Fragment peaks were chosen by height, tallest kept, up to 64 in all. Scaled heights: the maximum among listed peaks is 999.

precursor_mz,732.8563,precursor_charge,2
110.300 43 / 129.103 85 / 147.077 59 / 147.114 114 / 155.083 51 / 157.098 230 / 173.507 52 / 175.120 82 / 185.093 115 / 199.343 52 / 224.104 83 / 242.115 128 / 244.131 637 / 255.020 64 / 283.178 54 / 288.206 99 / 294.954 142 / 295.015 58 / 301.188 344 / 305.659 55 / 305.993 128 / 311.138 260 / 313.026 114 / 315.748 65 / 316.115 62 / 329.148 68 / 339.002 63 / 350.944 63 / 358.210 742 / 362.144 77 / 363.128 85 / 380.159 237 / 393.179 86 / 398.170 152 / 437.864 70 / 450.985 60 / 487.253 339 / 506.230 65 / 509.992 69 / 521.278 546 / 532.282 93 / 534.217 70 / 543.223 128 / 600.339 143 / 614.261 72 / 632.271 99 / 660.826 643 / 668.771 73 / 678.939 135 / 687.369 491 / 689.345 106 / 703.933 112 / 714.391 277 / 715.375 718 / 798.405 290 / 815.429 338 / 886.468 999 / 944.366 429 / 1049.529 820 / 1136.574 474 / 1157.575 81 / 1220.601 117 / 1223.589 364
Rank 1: SGPSSYAQSLEGPGK
P(correct): 99%
Next best: none
Mods: none; Matched intensity: 59%; Cleavages seen: 13 of 14; Species: Homo sapiens; Residues whose order the peaks leave open: P13-G14
Peak annotations: 147.114: y1; 301.188: y3; 358.210: y4; 487.253: y5; 600.339: y6; 687.369: y7; 815.429: y8; 886.468: y9; 1049.529: y10; 1136.574: y11; 1223.589: y12; 660.826: y13^2; 689.345: y14^2; 242.115: b3; 329.148: b4; 129.103: y1-H2O; 283.178: y3-H2O; 798.405: y8-NH3; 224.104: b3-H2O; 311.138: b4-H2O; 398.170: b5-H2O; 632.271: b7-H2O; 155.083: internal-GP; 157.098: internal-PS-CO; 185.093: internal-PS; 506.230: internal-PSSYA

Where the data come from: Sample source (organism): Homo sapiens. Fragmentation = HCD.